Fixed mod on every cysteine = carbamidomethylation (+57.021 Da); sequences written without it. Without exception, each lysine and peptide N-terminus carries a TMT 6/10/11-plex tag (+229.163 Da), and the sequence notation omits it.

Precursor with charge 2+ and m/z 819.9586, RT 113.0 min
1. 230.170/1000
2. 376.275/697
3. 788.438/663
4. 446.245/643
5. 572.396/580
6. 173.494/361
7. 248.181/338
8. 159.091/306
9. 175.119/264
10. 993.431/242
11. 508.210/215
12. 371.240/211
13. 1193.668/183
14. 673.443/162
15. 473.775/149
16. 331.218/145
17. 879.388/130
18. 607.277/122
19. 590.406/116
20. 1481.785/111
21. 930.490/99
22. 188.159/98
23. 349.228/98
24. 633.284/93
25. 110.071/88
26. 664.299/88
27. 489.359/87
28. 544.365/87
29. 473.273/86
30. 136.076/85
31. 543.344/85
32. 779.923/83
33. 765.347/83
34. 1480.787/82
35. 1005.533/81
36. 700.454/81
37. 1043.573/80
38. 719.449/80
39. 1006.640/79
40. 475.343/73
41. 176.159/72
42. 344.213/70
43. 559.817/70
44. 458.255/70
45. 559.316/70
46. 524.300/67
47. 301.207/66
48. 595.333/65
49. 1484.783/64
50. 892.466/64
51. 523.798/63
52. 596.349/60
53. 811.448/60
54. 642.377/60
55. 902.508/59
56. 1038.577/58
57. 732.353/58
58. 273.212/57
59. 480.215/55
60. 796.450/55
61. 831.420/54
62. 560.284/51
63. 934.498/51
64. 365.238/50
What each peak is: y1 +K at 376.275; y2 +L at 489.359; y3 +T at 590.406; y4 +E at 719.449; y8 at 1193.668; b1 +T at 331.218; b2 +N(deam) at 446.245; b3 +N at 560.284; y3-H2O at 572.396; precursor-NH3 2+ at 811.448; intact tag at 230.170
Peptide matches:
* TN(deam)NFNVETLK (99%)
Formula: C67[13C]8H121N15[15N]2O23
Monoisotopic mass: 1637.9030 Da
Explained intensity: 37%
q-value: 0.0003
Observed mass: 1637.903 Da
Order not shown by the fragments: F4-V6

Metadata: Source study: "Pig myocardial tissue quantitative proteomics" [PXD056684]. This one is from Sus scrofa domesticus. Experimental condition: strain: Large White; material: myocardial tissue. Peptides were generated by digestion with trypsin. Tandem mass spectra were obtained on Orbitrap Fusion by means of HCD fragmentation.